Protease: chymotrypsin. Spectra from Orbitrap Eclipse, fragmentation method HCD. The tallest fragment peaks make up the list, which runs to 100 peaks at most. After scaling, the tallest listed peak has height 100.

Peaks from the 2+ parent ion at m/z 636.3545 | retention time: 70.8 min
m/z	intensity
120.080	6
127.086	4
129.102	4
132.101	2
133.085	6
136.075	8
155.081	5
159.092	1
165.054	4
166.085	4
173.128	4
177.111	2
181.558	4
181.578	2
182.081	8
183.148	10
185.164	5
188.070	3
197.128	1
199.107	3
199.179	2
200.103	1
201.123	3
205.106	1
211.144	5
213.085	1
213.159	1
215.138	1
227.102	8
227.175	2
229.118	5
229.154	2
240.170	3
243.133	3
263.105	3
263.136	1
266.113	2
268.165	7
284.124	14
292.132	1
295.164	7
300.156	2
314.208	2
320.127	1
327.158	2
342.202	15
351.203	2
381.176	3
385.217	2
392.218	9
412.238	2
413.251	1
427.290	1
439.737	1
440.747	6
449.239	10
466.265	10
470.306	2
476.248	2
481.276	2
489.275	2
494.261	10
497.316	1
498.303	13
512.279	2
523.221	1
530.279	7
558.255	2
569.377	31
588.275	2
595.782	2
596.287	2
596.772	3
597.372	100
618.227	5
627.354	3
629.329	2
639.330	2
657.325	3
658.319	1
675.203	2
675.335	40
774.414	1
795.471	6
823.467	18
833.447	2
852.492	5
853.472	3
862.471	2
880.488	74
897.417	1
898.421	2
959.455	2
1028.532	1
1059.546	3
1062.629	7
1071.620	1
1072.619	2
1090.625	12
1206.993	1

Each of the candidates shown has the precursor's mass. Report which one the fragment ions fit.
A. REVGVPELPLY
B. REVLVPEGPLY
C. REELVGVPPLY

Choose B, REVLVPEGPLY. Matching the b and y ions to the spectrum gives 8 for A, 14 for B and 8 for C.

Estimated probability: 99%
Marked peaks: 127.086 is internal GP-CO; 136.075 is Imm-Y; 155.081 is internal GP; 182.081 is y1; 183.148 is internal PL-CO; 185.164 is internal VL-CO; 197.128 is internal VP; 199.107 is internal PE-CO; 201.123 is internal EV-CO; 211.144 is internal PL; 213.159 is internal VL; 227.102 is internal PE; 229.118 is internal EV; 266.113 is internal PEG-H2O; 268.165 is internal GPL; 284.124 is internal PEG; 295.164 is y2; 342.202 is internal EVL; 381.176 is internal PEGP; 385.217 is b3; 392.218 is y3; 412.238 is b7^2; 440.747 is b8^2; 449.239 is y4; 470.306 is a4; 481.276 is b4-NH3; 489.275 is b9^2; 494.261 is internal PEGPL; 498.303 is b4; 569.377 is a5; 597.372 is b5; 627.354 is precursor-H2O^2; 657.325 is y6-H2O; 675.335 is y6; 795.471 is a7; 823.467 is b7; 852.492 is a8; 862.471 is b8-H2O; 880.488 is b8; 1062.629 is a10; 1072.619 is b10-H2O; 1090.625 is b10